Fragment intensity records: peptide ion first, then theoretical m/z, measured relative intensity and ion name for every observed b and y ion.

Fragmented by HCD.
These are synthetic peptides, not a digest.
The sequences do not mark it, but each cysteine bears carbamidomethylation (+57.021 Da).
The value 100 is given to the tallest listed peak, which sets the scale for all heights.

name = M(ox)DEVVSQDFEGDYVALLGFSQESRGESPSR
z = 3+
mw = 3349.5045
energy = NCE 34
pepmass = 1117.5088
175.119(18) "y1"|263.070(89) "b2"|392.112(100) "b3"|446.236(19) "y4"|491.181(52) "b4"
590.249(14) "b5"|712.332(9) "y13^2+"|768.874(10) "y14^2+"|875.433(11) "y8"|910.469(19) "y17^2+"
992.000(40) "y18^2+"|1078.024(19) "y20^2+"|1142.546(14) "y21^2+"|1216.080(36) "y22^2+"|1273.593(13) "y23^2+"
1381.139(44) "y25^2+"|1430.673(26) "y26^2+"

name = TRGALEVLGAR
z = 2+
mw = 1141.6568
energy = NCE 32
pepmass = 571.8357
175.119(61) "y1"|246.156(4) "y2"|258.156(27) "b2"|303.178(15) "y3"|314.674(2) "b6^2+"
315.178(4) "b3"|364.208(4) "b7^2+"|386.215(2) "b4"|416.262(14) "y4"|420.751(2) "b8^2+"
449.261(5) "b9^2+"|499.299(6) "b5"|515.330(46) "y5"|521.312(17) "y10^2+"|628.341(43) "b6"
644.373(23) "y6"|727.410(29) "b7"|757.457(21) "y7"|828.494(12) "y8"|840.494(24) "b8"
885.515(100) "y9"|897.515(15) "b9"|968.552(24) "b10"

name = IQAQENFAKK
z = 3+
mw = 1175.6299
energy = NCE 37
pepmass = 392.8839
147.113(100) "y1"|242.150(93) "b2"|247.160(3) "y4^2+"|275.208(91) "y2"|313.187(35) "b3"
346.245(79) "y3"|441.246(5) "b4"|493.313(56) "y4"|607.356(38) "y5"|736.399(59) "y6"
831.400(6) "b7"|864.457(11) "y7"|935.495(6) "y8"

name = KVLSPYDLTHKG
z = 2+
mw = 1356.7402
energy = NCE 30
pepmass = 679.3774
204.134(45) "y2"|228.171(31) "b2"|341.193(48) "y3"|341.255(30) "b3"|428.287(26) "b4"
442.241(23) "y4"|465.738(25) "y8^2+"|509.254(12) "y9^2+"|525.340(2) "b5"|555.325(25) "y5"
565.796(7) "y10^2+"|577.814(5) "b10^2+"|615.330(4) "y11^2+"|641.861(55) "b11^2+"|670.352(29) "y6"
688.403(2) "b6"|803.430(14) "b7"|833.415(9) "y7"|916.514(5) "b8"|930.468(100) "y8"
1017.500(79) "y9"|1130.584(92) "y10"|1154.620(21) "b10"|1229.652(25) "y11"

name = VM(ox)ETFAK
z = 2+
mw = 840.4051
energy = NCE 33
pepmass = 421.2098
147.113(96) "y1"|218.150(44) "y2"|247.111(29) "b2"|365.218(31) "y3"|466.266(49) "y4"
595.309(100) "y5"|742.344(95) "y6"

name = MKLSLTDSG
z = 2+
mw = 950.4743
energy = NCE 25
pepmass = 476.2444
163.071(100) "y2"|260.143(41) "b2"|278.098(22) "y3"|337.699(1) "b6^2+"|373.227(20) "b3"
379.146(23) "y4"|395.212(30) "b7^2+"|438.728(27) "b8^2+"|460.259(17) "b4"|492.230(10) "y5"
573.343(31) "b5"|579.262(6) "y6"|674.391(26) "b6"|692.346(14) "y7"|789.417(91) "b7"
820.441(33) "y8"|876.450(4) "b8"

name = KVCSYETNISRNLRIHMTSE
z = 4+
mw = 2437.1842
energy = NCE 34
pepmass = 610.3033
148.060(100) "y1"|228.171(15) "b2"|235.092(80) "y2"|238.120(1) "b4^2+"|336.140(7) "y3"
388.201(4) "b3"|467.181(1) "y4"|475.233(5) "b4"|493.758(3) "y8^2+"|524.275(1) "y13^3+"
574.630(4) "b14^3+"|604.240(1) "y5"|612.325(2) "b15^3+"|638.297(5) "b5"|658.011(68) "b16^3+"
672.346(5) "y11^2+"|684.337(1) "y17^3+"|701.691(23) "b17^3+"|728.888(4) "y12^2+"|735.374(20) "b18^3+"
737.681(5) "y18^3+"|764.384(13) "b19^3+"|767.339(5) "b6"|783.391(1) "b13^2+"|785.910(6) "y13^2+"
836.433(12) "y14^2+"|873.425(9) "y7"|900.955(9) "y15^2+"|982.486(7) "y16^2+"|986.509(2) "y8"
986.513(2) "b16^2+"|1026.002(11) "y17^2+"|1106.018(2) "y18^2+"

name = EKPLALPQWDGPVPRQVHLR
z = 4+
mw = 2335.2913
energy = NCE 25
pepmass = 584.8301
175.119(1) "y1"|258.145(3) "b2"|326.705(2) "b6^2+"|355.198(1) "b3"|367.893(1) "y9^3+"
375.231(2) "b7^2+"|386.900(2) "y10^3+"|425.262(3) "y3"|439.261(4) "b8^2+"|453.275(2) "y7^2+"
468.282(1) "b4"|487.269(5) "y12^3+"|502.809(1) "y8^2+"|529.955(1) "y13^3+"|532.300(2) "b9^2+"
539.319(10) "b5"|551.336(11) "y9^2+"|562.306(100) "y14^3+"|562.310(100) "b15^3+"|579.846(52) "y10^2+"
589.814(2) "b10^2+"|600.001(6) "y15^3+"|618.325(1) "b11^2+"|637.360(46) "y11^2+"|652.403(26) "b6"
693.725(12) "y18^3+"|721.401(2) "b19^3+"|730.399(50) "y12^2+"|749.456(1) "b7"|794.429(11) "y13^2+"
842.955(21) "y14^2+"|842.962(21) "b15^2+"|877.514(6) "b8"|899.497(1) "y15^2+"|935.016(2) "y16^2+"
991.558(1) "y17^2+"

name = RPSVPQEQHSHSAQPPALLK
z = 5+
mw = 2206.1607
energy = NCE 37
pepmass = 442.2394
147.113(33) "y1"|254.161(45) "b2"|260.197(25) "y2"|271.189(2) "y5^2+"|319.715(9) "y6^2+"
341.193(100) "b3"|373.281(13) "y3"|428.546(4) "b11^3+"|440.262(48) "b4"|444.318(13) "y4"
457.557(2) "b12^3+"|481.236(4) "b13^3+"|523.922(2) "b14^3+"|541.371(28) "y5"|573.786(3) "b10^2+"
638.424(37) "y6"|642.316(6) "b11^2+"|665.373(4) "b6"|685.832(4) "b12^2+"|721.350(6) "b13^2+"
785.379(2) "b14^2+"|794.416(2) "b7"|922.474(4) "b8"|1146.565(2) "b10"

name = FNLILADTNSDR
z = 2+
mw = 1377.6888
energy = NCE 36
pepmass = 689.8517
175.119(19) "y1"|262.119(100) "b2"|290.146(1) "y2"|375.203(33) "b3"|377.178(2) "y3"
488.287(2) "b4"|491.221(3) "y4"|592.269(35) "y5"|707.295(14) "y6"|778.333(33) "y7"
891.417(62) "y8"|1004.501(24) "y9"|1117.585(10) "y10"|1231.628(1) "y11"

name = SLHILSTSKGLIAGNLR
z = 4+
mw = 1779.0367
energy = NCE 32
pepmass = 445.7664
175.119(37) "y1"|201.123(20) "b2"|265.656(5) "y5^2+"|288.203(16) "y2"|338.182(51) "b3"
402.246(20) "y3"|451.266(32) "b4"|459.267(100) "y4"|460.273(19) "b14^3+"|512.793(19) "b10^2+"
530.305(77) "y5"|564.350(17) "b5"|565.338(9) "y11^2+"|569.335(12) "b11^2+"|608.854(5) "y12^2+"
625.877(3) "b12^2+"|643.389(6) "y6"|651.382(4) "b6"|661.396(4) "b13^2+"|752.430(3) "b7"
813.494(8) "y8"|839.462(4) "b8"|1024.579(7) "b10"|1137.663(3) "b11"